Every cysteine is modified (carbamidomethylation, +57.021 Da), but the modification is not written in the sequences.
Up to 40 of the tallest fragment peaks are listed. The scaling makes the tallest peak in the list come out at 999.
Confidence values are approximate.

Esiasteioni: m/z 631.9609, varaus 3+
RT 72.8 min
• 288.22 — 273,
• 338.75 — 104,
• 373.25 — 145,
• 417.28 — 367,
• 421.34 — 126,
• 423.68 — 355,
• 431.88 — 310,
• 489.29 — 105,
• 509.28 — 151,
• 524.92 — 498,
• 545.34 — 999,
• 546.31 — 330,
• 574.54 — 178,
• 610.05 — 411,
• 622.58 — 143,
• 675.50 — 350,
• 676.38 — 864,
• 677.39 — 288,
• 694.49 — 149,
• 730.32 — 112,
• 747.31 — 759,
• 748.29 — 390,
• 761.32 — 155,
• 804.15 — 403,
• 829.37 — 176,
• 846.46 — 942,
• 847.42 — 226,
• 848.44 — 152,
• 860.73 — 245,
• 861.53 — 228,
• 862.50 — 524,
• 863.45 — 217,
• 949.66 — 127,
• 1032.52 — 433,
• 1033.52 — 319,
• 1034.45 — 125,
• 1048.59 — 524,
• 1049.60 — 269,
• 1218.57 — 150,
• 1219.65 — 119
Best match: MMEQNLVGEWMQEIR
Probability: 0.99
Modifications: none
Elemental formula: C80H128N22O25S3
Calculated monoisotopic mass: 1892.8583 Da
Explained intensity: 87%
Backbone bonds with an ion: 8 of 14
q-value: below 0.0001
Protein match: Trigger factor (tig, U1FFQ4)
Residues: 398-412
Neutral mass: 1892.861 Da
Order taken from the database: M1-L6, G8-E9
Fragment annotation:
- 288.22: y2
- 338.75: y5^2
- 417.28: y3
- 423.68: b7^2
- 431.88: y6^2
- 524.92: y8^2
- 545.34: y4
- 546.31: y4 13C
- 574.54: y9^2
- 610.05: b10^2
- 675.50: b11^2
- 676.38: y5
- 677.39: y5 13C
- 730.32: b6-NH3 or b12-H2O^2
- 747.31: b6
- 748.29: b6 13C
- 804.15: b13^2
- 829.37: b7-NH3
- 846.46: b7
- 847.42: b7 13C
- 860.73: b14^2
- 862.50: y6
- 863.45: y6 13C
- 1032.52: b9
- 1033.52: b9 13C
- 1048.59: y8
- 1049.60: y8 13C
- 1218.57: b10
- 1219.65: b10 13C

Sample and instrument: Taxonomy: Cutibacterium granulosum DSM 20700. The peptides result from digestion with trypsin. Acquired on Orbitrap Fusion Lumos with CID. Fragment tolerance: 0.5 m/z.